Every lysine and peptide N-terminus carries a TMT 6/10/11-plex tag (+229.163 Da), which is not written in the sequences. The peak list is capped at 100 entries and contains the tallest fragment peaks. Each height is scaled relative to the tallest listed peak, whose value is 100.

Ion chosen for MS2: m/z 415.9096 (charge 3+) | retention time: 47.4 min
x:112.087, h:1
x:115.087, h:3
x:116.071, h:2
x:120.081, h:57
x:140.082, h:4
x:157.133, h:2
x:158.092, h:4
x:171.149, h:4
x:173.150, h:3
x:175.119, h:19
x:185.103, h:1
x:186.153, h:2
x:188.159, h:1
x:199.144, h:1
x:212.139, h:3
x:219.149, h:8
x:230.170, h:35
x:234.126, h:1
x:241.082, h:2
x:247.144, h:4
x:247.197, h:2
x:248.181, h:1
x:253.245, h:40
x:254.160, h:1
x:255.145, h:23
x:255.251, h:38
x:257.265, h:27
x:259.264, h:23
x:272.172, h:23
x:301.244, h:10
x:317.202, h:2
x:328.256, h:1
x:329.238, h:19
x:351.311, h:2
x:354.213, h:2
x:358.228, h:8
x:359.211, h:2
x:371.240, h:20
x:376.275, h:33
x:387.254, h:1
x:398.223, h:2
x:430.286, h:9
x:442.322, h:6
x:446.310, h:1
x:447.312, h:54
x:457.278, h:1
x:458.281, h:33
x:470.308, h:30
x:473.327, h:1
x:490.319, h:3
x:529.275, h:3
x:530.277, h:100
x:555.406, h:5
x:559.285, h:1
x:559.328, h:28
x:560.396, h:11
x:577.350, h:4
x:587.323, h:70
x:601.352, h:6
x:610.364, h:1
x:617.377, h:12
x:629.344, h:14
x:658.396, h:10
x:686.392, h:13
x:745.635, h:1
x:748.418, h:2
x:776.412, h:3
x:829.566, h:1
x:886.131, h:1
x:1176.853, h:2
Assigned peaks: 530.28 b3 | 120.08 imm. F | 230.17 whole tag | 470.31 y4 | 272.17 y2 | 255.15 y2-NH3 | 371.24 y3 | 175.12 y1 | 629.34 b4 | 617.38 y5 | 358.23 b1 | 601.35 a4 | 158.09 y1-NH3 | 776.41 b5 | 398.22 b2-NH3 | 354.21 y3-NH3 | 748.42 a5 | 112.09 imm. R-NH3 | 254.16 y2-H2O | 387.25 a2
Top hit: QGDVFVVPR
Match probability: 0.99
Molecular formula: C54[13C]4H93N14[15N]O15; Theoretical neutral mass: 1244.7080 Da; Error: -0.8 ppm; Bond coverage: 7 of 8; Organism: Pisum sativum; Measured neutral mass: 1244.707 Da; Order taken from the database: G2-D3

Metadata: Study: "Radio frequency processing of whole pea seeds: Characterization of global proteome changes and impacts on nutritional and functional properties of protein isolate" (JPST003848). Sample origin: Lathyrus oleraceus subsp. oleraceus. Sample conditions: material: seed protein isolate. Cleavage enzyme: trypsin. Spectra from Q Exactive.